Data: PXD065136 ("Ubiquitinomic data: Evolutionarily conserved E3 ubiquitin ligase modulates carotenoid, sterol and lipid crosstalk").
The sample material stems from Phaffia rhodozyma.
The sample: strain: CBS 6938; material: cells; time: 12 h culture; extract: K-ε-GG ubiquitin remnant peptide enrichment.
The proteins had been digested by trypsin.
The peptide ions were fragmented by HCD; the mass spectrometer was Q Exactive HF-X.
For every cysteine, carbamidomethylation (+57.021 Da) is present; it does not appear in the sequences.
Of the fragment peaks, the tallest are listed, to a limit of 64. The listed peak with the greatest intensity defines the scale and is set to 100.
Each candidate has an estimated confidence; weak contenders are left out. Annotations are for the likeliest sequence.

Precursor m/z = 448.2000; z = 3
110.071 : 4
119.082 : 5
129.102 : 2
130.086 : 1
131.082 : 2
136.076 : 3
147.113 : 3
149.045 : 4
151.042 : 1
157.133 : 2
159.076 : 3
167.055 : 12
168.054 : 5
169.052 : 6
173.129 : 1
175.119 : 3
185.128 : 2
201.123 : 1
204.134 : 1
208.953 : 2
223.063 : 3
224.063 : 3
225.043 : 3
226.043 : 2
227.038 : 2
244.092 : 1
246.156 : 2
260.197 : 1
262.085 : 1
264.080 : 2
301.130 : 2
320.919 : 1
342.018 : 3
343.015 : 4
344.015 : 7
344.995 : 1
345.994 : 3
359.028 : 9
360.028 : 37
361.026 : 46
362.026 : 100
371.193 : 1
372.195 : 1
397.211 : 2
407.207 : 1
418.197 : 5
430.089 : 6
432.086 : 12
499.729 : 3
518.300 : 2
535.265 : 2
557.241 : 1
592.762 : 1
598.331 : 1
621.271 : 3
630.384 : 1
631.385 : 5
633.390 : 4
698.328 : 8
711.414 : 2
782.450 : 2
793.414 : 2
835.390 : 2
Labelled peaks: y(1) (175.12), y(3) (407.21), y(4) (535.27), y(5) (698.33), y(6) (835.39), y(6)(2+) (418.20), y(7)(2+) (499.73), y(8)(2+) (557.24), y(9)(2+) (592.76), y(10)(2+) (621.27), b(2) (159.08), a(2) (131.08), H immonium (110.07), Y immonium (136.08)
Best hit: TGADYHYQTMR, good
PTMs: none | Molecular formula: C57H83N17O19S | Calculated mass: 1341.5772 Da | Error: +0.7 ppm | Intensity explained: 12% | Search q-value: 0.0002 | Protein's organism: Phaffia rhodozyma